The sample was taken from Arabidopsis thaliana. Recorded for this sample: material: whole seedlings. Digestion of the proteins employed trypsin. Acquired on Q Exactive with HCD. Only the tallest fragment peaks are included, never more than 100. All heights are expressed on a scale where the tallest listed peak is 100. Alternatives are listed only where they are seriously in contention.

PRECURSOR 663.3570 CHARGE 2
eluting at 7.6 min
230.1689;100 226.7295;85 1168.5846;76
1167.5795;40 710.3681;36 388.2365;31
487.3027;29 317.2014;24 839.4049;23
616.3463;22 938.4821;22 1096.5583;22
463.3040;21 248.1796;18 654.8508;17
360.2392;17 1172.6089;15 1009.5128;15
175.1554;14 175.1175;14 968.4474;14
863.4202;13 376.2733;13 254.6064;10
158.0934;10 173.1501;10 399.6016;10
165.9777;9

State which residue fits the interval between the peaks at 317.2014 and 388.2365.
Measured gap 71.0351 versus residue mass 71.0371: a match to alanine (A).

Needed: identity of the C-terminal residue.
K (lysine).

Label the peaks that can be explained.
230.1689 is tag ion, 710.3681 is y4, 388.2365 is b2, 487.3027 is b3, 317.2014 is b1, 839.4049 is y5, 616.3463 is b4, 938.4821 is y6, 463.3040 is y2, 654.8508 is p-NH3++, 360.2392 is a2, 1009.5128 is y7, 863.4202 is b6, 376.2733 is y1

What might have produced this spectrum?
(tmt)-SAVESC(cam)SK(tmt) (99%)